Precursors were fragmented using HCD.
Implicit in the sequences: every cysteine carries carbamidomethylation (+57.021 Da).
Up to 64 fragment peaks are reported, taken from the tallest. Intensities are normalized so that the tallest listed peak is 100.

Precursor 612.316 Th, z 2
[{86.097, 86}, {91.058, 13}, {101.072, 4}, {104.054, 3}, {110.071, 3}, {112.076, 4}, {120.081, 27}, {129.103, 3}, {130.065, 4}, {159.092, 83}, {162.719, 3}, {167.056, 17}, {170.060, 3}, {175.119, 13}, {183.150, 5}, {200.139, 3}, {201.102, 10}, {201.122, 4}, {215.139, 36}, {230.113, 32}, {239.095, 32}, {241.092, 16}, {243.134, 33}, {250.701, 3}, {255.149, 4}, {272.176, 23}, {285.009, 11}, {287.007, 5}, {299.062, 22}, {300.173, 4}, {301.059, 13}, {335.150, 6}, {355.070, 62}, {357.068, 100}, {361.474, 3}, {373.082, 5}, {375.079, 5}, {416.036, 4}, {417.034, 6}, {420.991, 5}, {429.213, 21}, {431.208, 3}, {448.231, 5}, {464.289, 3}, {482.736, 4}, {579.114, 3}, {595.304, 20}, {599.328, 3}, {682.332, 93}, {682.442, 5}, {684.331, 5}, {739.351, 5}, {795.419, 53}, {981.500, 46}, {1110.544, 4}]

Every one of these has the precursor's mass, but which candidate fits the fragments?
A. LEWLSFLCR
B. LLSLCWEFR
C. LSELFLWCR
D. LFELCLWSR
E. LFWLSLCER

Final answer: A, LEWLSFLCR. b and y ions that find a matching peak: 10 for A, 2 for B, 4 for C, 3 for D and 2 for E.

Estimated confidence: 99%
Fragment assignments: Imm-L/I 86.097 | Imm-F 120.081 | Imm-W 159.092 | y1 175.119 | int LS 201.122 | a2 215.139 | b2 243.134 | int WL-28 272.176 | int WL 300.173 | y2 335.150 | b3 429.213 | y3-17 431.208 | y3 448.231 | y7-17^2+ 482.736 | y4 595.304 | y5 682.332 | y6 795.419 | y7 981.500 | y8 1110.544